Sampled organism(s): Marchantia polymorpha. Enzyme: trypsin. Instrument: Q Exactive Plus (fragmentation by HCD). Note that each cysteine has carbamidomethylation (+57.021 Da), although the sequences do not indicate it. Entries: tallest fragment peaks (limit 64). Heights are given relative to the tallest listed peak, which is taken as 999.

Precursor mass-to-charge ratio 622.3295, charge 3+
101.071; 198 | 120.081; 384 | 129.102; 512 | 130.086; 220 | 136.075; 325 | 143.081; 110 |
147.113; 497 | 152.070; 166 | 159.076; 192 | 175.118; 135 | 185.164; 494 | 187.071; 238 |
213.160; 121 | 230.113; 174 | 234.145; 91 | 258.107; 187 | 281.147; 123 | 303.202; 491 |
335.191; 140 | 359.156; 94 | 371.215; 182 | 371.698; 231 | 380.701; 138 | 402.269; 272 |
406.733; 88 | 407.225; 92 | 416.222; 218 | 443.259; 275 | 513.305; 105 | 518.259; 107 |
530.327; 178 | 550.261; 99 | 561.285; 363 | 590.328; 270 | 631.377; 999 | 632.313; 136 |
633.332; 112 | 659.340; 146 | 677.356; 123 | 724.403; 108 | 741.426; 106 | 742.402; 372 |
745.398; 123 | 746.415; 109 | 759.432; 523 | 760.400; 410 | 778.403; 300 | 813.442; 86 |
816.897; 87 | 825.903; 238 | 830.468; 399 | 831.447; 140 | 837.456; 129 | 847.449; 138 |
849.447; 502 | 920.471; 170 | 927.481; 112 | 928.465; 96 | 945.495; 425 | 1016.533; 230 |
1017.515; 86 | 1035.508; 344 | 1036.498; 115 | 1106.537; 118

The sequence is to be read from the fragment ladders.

The precursor ion at m/z 622.3295 carries charge 3+, so its neutral mass is 1863.967 Da.

y series, C-terminal residue first, counted from water plus a proton (19.018):
y1 147.113: +128.095 = K
y 303.202: +156.089 = a gap that could be R, or G + V
y 402.269: +99.067 = V
y 530.327: +128.058 = Q
y 631.377: +101.050 = T
y 759.432: +128.055 = Q
y 830.468: +71.036 = A
y 945.495: +115.027 = D
y 1016.533: +71.038 = A
From the final y ion to the full peptide (MH+): 848.44 = a gap, left open

b ladder (N-terminus first), start = proton (1.007):
b 443.259: +442.252 = a gap, left open
b 590.328: +147.069 = F
b 677.356: +87.028 = S
b 778.403: +101.047 = T
b 849.447: +71.044 = A
b 920.471: +71.024 = A
b 1035.508: +115.037 = D
b 1106.537: +71.029 = A

Result: <gap 442.252>FSTAADAQTQV<gap 156.089>K, incomplete where a mass is shown.

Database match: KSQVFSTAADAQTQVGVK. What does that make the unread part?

KSQV weighs 442.254, for the gap of 442.252.
GV weighs 156.090, for the gap of 156.089.
Whole peptide: calculated 1863.969 Da, measured 1863.967.

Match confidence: 99%
Peak labels: 101.071 is Imm-Q; 120.081 is Imm-F; 129.102 is y1-H2O; 130.086 is y1-NH3; 143.081 is int AA; 147.113 is y1; 159.076 is int AD-CO; 187.071 is int AD; 230.113 is int QT; 258.107 is int AAD; 303.202 is y3; 359.156 is int TAAD; 371.215 is y7-H2O^2+; 380.701 is b7-H2O^2+; 402.269 is y4; 406.733 is y8-H2O^2+; 407.225 is y8-NH3^2+; 416.222 is b8-H2O^2+; 443.259 is b4; 513.305 is y5-NH3; 518.259 is b10^2+; 530.327 is y5; 590.328 is b5; 631.377 is y6; 659.340 is b6-H2O; 677.356 is b6; 741.426 is y7-H2O; 742.402 is y7-NH3; 759.432 is y7; 760.400 is b7-H2O; 778.403 is b7; 813.442 is y8-NH3; 830.468 is y8; 849.447 is b8; 920.471 is b9; 927.481 is y9-H2O; 928.465 is y9-NH3; 945.495 is y9; 1016.533 is y10; 1035.508 is b10; 1106.537 is b11